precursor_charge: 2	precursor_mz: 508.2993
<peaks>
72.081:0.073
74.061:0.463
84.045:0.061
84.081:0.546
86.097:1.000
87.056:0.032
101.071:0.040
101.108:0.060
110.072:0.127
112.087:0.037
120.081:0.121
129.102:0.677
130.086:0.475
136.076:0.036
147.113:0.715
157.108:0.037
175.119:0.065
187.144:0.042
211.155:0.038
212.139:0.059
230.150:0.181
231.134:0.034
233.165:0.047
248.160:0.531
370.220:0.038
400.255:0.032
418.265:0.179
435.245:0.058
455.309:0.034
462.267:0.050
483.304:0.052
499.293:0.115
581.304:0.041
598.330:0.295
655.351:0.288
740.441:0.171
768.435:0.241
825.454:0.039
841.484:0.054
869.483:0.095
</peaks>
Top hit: RVNLDGLTK (confident)
Formula: C43H78N14O14; Matched intensity: 90%; Observed mass: 1014.584 Da; Residues whose order the peaks leave open: R1-N3
Peak labels:
- 147.11: y1 +K
- 248.16: y2 +T
- 418.27: y4 +GL
- 370.22: b3 +RVN
- 483.30: b4 +L
- 598.33: b5 +D
- 655.35: b6 +G
- 768.44: b7 +L
- 869.48: b8 +T
- 435.25: b8++
- 129.10: y1-H2O
- 130.09: y1-NH3
- 230.15: y2-H2O
- 231.13: y2-NH3
- 400.26: y4-H2O
- 841.48: y8-H2O
- 581.30: b5-NH3
- 455.31: a4
- 740.44: a7
- 499.29: parent-H2O++
- 72.08: Imm-V
- 74.06: Imm-T
- 84.08: Imm-K-NH3
- 86.10: Imm-L/I
- 87.06: Imm-N
- 101.11: Imm-K
- 112.09: Imm-R-NH3

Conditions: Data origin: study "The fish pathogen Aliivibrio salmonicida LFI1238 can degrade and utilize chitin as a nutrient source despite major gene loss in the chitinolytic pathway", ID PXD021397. The sample under study is from Aliivibrio salmonicida LFI1238. Experimental condition: strain: LFI1238; medium: minimal medium with 1% beta-chitin as sole carbon source; time: mid-exponential phase. Peptides were produced with trypsin as the protease. Which instrument and fragmentation? Q Exactive and HCD.